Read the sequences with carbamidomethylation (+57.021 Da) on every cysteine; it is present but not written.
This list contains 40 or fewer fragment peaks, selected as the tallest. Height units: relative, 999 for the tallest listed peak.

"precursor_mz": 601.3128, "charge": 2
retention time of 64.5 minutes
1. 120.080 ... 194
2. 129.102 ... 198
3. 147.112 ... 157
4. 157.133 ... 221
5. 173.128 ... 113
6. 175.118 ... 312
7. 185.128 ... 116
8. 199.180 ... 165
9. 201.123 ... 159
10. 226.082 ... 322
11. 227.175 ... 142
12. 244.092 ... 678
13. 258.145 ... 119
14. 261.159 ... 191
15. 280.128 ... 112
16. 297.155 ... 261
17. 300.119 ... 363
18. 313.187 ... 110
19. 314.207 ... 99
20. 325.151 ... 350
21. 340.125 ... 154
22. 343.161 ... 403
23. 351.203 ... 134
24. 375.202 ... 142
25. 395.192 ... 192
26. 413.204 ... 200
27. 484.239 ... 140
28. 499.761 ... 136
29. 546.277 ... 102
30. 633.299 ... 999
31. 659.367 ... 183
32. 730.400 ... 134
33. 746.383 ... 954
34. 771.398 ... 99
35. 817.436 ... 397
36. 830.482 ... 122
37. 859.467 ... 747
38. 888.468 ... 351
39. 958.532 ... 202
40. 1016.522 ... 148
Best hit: ENVLIGD[Dehydrated]GAGFK
Confidence: good
Modified residues: dehydration on D7 | Calculated monoisotopic mass: 1200.6139 Da | Error: -2.4 ppm | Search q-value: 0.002 | Source protein: Medium-chain specific acyl-CoA dehydrogenase, mitochondrial (ACADM, P11310) | Residues: 260-271
Assigned peaks: 120.080 is immonium F; 129.102 is y(1)-H2O+; 147.112 is y(1)+; 199.180 is internal LI-CO; 226.082 is b(2)-H2O+; 227.175 is internal LI; 244.092 is b(2)+; 280.128 is y(6)-NH3++; 325.151 is b(3)-H2O+; 343.161 is b(3)+; 351.203 is y(3)+; 633.299 is y(7)+; 746.383 is y(8)+; 859.467 is y(9)+; 958.532 is y(10)+

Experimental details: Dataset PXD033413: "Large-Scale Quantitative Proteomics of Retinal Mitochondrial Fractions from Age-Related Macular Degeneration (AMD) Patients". Organism of origin: Homo sapiens. Sample details: material: retinal pigment epithelium, organelle-enriched fraction; clinical group: early AMD (Minnesota Grading System stage 2). Digestion enzyme: trypsin. The data come from Orbitrap Fusion Lumos.